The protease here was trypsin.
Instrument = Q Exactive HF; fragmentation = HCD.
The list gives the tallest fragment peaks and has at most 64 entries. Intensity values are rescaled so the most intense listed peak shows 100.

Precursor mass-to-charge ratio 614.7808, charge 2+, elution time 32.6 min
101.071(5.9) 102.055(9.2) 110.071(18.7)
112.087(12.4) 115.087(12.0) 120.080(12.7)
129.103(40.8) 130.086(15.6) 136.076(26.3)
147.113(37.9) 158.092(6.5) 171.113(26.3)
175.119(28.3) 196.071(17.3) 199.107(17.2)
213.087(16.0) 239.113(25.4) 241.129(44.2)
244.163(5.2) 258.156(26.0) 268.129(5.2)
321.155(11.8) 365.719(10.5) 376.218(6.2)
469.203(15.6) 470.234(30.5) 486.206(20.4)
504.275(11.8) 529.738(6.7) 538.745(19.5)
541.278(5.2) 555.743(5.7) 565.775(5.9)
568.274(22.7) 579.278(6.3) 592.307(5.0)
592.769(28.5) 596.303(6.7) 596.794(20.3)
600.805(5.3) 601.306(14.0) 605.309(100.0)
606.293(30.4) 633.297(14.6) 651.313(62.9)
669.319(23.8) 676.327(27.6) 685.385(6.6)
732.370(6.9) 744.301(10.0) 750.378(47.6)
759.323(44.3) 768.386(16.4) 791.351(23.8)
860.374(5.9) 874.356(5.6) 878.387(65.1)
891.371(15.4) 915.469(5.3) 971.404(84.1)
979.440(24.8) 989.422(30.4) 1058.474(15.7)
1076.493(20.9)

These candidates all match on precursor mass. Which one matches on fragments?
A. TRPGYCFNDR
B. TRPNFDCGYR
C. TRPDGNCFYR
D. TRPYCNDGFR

C (TRPDGNCFYR). b and y ions with a match: 5 for A, 6 for B, 10 for C and 5 for D.

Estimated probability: 0.99
What each peak is: [(112.087, "imm R-NH3"), (120.080, "imm F"), (136.076, "imm Y"), (158.092, "y1-NH3"), (175.119, "y1"), (241.129, "b2-NH3"), (258.156, "b2"), (321.155, "b6^2"), (470.234, "b4"), (486.206, "y8^2"), (555.743, "y9-NH3^2"), (744.301, "b7"), (759.323, "y6"), (874.356, "y7"), (891.371, "b8"), (971.404, "y8")]